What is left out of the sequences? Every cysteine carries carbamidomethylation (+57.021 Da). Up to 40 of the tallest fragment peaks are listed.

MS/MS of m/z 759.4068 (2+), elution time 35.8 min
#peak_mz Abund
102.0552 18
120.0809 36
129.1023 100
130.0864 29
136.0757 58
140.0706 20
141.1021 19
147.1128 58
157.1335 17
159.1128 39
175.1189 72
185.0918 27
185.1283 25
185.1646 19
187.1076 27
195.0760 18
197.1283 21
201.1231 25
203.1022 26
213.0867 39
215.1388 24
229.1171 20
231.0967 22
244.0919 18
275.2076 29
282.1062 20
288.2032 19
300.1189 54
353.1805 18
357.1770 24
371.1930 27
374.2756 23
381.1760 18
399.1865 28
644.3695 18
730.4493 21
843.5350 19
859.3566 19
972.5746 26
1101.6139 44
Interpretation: ETSVEEINEIVKK [firm, 99%]
Chemical formula: C65H112N16O25
Calculated monoisotopic mass: 1516.7985 Da
Share of listed intensity explained: 49%
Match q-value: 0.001
Measured neutral mass: 1516.799 Da
Annotated peaks: y1 at 147.1128, y2 at 275.2076, y3 at 374.2756, y6 at 730.4493, y7 at 843.5350, y8 at 972.5746, y9 at 1101.6139, y11^2 at 644.3695, b2 at 231.0967, y1-H2O at 129.1023, y1-NH3 at 130.0864, b2-H2O at 213.0867, b3-H2O at 300.1189, b4-H2O at 399.1865, a1 at 102.0552, a2 at 203.1022, internal-EIN at 357.1770

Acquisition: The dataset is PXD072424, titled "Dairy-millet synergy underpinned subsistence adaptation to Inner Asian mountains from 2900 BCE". Recorded for this sample: organism: Homo sapiens; material: dental calculus; extract: EDTA demineralization, FASP tryptic digest. Cleaved with trypsin. Instrument for these spectra: Q Exactive HF.